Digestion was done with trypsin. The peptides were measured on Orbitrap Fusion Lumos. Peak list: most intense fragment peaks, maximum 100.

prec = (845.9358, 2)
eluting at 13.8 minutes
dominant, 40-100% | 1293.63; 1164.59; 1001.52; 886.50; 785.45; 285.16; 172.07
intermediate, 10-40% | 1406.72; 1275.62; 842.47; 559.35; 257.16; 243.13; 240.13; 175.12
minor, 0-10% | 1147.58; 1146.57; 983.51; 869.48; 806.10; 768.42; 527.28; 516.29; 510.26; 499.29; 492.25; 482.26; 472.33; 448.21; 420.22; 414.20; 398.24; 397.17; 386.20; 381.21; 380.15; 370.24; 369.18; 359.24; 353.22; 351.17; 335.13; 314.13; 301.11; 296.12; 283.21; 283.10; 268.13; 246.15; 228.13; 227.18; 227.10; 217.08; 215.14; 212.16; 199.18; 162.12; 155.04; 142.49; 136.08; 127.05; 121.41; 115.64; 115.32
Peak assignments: 136.08 = Y immonium, 155.04 = b_2-NH3, 172.07 = b_2, 175.12 = y_1, 199.18 = int. IL-CO, 215.14 = int. LE-CO, 217.08 = int. DT, 227.10 = int. PE, 227.18 = int. IL, 228.13 = int. NI, 243.13 = int. LE, 246.15 = y_2, 257.16 = a_3, 268.13 = b_3-NH3, 285.16 = b_3, 296.12 = int. DTP-H2O, 314.13 = int. DTP, 359.24 = y_3, 370.24 = a_4, 380.15 = int. YDT, 381.21 = b_4-NH3, 398.24 = b_4, 472.33 = y_4, 499.29 = a_5, 510.26 = b_5-NH3, 527.28 = b_5, 559.35 = y_5, 768.42 = y_7-NH3, 785.45 = y_7, 886.50 = y_8, 983.51 = y_9-H2O, 1001.52 = y_9, 1146.57 = y_10-H2O, 1164.59 = y_10, 1275.62 = y_11-H2O, 1293.63 = y_11, 1406.72 = y_12
Shortlist:
#1 GNILEYDTPESLLAR (confident)
Mods: none; Elemental formula: C74H119N19O26; Monoisotopic mass: 1689.8574 Da; Mass error: -0.2 ppm; Share of listed intensity explained: 87%; Bonds covered: 12 of 14; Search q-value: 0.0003; Observed mass: 1689.857 Da